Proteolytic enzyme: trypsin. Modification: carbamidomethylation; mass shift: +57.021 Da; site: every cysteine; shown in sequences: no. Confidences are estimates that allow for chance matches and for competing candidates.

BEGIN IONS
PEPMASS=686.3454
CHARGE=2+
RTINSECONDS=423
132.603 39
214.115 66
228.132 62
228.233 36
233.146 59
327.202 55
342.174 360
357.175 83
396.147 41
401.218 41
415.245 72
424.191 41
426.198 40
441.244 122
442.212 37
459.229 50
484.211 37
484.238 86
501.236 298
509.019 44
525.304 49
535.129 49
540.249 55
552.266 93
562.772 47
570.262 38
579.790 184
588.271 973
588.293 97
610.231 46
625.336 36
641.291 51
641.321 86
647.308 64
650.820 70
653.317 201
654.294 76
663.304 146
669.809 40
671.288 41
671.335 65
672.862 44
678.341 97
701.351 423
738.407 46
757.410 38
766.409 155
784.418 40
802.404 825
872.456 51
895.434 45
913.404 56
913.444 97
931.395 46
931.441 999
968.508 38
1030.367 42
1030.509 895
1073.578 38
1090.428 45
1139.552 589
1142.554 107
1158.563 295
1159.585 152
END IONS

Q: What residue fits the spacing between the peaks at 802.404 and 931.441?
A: The interval measures 129.037 and matches glutamate (E), residue mass 129.043.

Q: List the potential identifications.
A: [+42.0106]-GVEIETISPGDGR
P(correct): 90%

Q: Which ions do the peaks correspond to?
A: 501.24 [y5], 588.27 [y6], 701.35 [y7], 802.40 [y8], 931.44 [y9], 671.34 [b6], 784.42 [b7], 968.51 [b9], 484.21 [y5-NH3], 570.26 [y6-H2O], 342.17 [y7-H2O²⁺], 913.44 [y9-H2O], 552.27 [b5-H2O], 653.32 [b6-H2O], 766.41 [b7-H2O]

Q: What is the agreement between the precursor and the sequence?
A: With a calculated m/z of 686.3412, the error comes to +6.2 ppm.

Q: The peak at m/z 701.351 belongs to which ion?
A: m/z 701.351 corresponds to y7, i.e. the last 7 residues (ISPGDGR), charge 1+.

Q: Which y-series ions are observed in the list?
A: y5, y6, y7, y8 and y9.

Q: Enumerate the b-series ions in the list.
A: b6, b7 and b9.